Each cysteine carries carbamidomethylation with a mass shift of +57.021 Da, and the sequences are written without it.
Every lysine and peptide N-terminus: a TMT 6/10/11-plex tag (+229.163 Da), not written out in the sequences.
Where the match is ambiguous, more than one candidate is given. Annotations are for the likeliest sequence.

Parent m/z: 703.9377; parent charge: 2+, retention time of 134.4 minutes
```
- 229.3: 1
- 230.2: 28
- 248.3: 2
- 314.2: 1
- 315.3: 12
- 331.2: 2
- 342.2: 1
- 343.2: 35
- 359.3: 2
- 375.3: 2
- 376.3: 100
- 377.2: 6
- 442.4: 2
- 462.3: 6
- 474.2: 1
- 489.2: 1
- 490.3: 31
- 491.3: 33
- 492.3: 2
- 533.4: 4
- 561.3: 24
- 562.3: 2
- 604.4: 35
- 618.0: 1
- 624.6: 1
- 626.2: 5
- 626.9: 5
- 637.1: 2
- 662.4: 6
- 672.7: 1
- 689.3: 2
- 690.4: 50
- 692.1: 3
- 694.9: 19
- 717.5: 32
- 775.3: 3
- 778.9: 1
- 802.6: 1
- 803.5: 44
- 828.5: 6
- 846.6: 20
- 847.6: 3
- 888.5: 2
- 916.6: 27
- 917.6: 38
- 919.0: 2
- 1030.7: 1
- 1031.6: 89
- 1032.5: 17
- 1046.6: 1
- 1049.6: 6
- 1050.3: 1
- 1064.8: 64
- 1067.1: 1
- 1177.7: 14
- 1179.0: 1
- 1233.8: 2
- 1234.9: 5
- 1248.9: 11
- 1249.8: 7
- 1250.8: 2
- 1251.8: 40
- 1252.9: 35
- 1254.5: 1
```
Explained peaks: y1 (376.3) | y2 (491.3) | y3 (604.4) | y4 (717.5) | y5 (846.6) | y6 (917.6) | y7 (1064.8) | b1 (343.2) | b2 (490.3) | b3 (561.3) | b4 (690.4) | b5 (803.5) | b6 (916.6) | b7 (1031.6) | y5-H2O (828.5) | a1 (315.3) | a2 (462.3) | a3 (533.4) | a4 (662.4) | p-H2O++ (694.9) | y1 M+1 (377.2) | y2 M+1 (492.3) | b3 M+1 (562.3) | y5 M+1 (847.6) | b7 M+1 (1032.5)
Call: LFAELIDK (prob. 99%)
Chemical formula: C61[13C]8H113N11[15N]2O17
Calculated mass: 1405.8586 Da
Precursor mass error: +1.6 ppm
Intensity explained: 78%
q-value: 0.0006
Neutral mass: 1405.861 Da
Order not shown by the fragments: none

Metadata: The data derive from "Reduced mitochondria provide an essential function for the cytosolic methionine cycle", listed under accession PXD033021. Sample organism: Paratrimastix pyriformis. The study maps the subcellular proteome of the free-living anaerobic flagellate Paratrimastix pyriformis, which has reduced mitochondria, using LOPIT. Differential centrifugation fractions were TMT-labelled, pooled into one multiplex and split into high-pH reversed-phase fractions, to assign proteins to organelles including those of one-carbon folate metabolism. The sample: material: cells; tmt channels: differential centrifugation subcellular fractions (LOPIT). The enzyme used for digestion was trypsin. Fragmentation by CID; spectra measured on Orbitrap Fusion. Fragment masses are of low resolution, good to about 0.5 m/z.